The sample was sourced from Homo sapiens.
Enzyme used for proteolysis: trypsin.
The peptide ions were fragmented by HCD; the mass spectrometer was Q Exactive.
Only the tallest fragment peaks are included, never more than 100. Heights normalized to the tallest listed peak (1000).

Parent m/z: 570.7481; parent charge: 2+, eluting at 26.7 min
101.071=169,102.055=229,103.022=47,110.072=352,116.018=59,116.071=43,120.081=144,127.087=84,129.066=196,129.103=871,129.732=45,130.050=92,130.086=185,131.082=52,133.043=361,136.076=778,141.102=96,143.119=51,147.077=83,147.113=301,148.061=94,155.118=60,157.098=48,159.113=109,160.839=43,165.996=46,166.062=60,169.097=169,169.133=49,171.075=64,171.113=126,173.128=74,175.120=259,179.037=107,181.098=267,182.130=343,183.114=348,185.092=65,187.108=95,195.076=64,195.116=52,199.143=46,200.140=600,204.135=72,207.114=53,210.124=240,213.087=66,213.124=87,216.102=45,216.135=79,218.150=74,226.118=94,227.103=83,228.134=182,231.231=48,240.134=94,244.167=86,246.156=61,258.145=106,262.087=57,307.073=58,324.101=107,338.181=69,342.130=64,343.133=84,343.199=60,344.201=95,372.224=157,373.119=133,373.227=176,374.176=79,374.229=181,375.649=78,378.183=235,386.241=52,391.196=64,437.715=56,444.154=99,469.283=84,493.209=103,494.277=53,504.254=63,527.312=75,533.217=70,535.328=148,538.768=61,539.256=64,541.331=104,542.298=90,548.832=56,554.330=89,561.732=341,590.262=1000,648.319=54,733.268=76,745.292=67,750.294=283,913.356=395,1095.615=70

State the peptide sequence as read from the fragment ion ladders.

For the precursor at m/z 570.7481 in charge state 2+, the neutral mass is 1139.482 Da.

y ladder, read from the C-terminal end, beginning with water plus a proton (19.018):
y1 147.113: +128.095 = K
y2 218.150: +71.037 = A
y3 378.183: +160.033 = C(+57.02)
y4 493.209: +115.026 = D
y5 590.262: +97.053 = P
y6 750.294: +160.032 = C(+57.02)
y7 913.356: +163.062 = Y
End of the y ladder to MH+: 227.13 = a mass that would fit A + R, or L/I + N, or Q + V

b series | from N-terminus | start H+ (1.007):
b2 228.134: +227.127 = a mass that would fit A + R, or L/I + N, or Q + V
b3 391.196: +163.062 = Y

That gives <gap 227.127>YC(+57.02)PDC(+57.02)AK; these steps do not settle the rest.

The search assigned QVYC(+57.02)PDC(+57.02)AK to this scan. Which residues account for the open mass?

The gap of 227.127 is QV, calculated 227.127.
Calculated mass 1139.474 Da; observed 1139.482 Da.

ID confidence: 99%
Annotated peaks:
ion	m/z
y1	147.113
y2	218.150
y3	378.183
y4	493.209
y5	590.262
y6	750.294
y6 2+	375.649
y7	913.356
b2	228.134
b3	391.196
y1-H2O	129.103
y1-NH3	130.086
y6-NH3	733.268
b2-H2O	210.124
b3-NH3	374.176
b4-H2O	533.217
b6-H2O	745.292
a1	101.071
a2	200.140
internal-C(+57.02)PD	373.119
internal-PDC(+57.02)A	444.154
Imm-C(cam)	133.043
Imm-Y	136.076